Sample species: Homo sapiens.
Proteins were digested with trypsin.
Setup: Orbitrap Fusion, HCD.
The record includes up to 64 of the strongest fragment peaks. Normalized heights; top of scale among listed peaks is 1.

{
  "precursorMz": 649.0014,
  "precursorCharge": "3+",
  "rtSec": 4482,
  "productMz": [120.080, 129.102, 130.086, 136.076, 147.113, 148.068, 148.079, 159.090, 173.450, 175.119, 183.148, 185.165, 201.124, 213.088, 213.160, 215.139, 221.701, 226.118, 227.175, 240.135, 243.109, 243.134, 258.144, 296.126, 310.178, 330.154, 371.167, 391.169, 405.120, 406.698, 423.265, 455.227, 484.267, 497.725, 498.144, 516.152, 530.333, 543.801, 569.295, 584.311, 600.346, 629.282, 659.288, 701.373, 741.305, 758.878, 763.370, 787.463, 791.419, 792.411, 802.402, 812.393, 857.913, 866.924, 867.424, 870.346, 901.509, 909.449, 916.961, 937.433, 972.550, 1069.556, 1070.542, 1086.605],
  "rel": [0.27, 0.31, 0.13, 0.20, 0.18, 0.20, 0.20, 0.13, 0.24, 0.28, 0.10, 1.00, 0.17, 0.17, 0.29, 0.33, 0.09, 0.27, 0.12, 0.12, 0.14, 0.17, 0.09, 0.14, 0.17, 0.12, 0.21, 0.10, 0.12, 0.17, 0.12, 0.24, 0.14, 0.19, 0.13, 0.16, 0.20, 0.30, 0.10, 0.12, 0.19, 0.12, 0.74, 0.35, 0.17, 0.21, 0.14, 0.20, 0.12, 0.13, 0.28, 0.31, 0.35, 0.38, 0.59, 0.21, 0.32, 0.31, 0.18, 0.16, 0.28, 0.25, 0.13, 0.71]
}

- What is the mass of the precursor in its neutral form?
  The m/z less the proton mass (1.00728), all multiplied by 3, is 1943.982 Da.

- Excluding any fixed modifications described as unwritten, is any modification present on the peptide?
  Modifications to report: none.

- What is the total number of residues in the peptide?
  17 residues long.

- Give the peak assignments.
  175.119 (y1); 185.165 (a2); 213.160 (b2); 530.333 (y4); 543.801 (y9++); 600.346 (y10++); 701.373 (y12++); 758.878 (y13++); 787.463 (y6); 802.402 (y14++); 857.913 (y15-H2O++); 866.924 (y15++); 867.424 (y15++ iso1); 901.509 (y7); 972.550 (y8); 1069.556 (y9-NH3); 1086.605 (y9)

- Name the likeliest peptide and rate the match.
  LVESDSDINANKEELLR
Confidence in the match: almost certain

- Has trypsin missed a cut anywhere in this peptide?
  1 missed, following K12.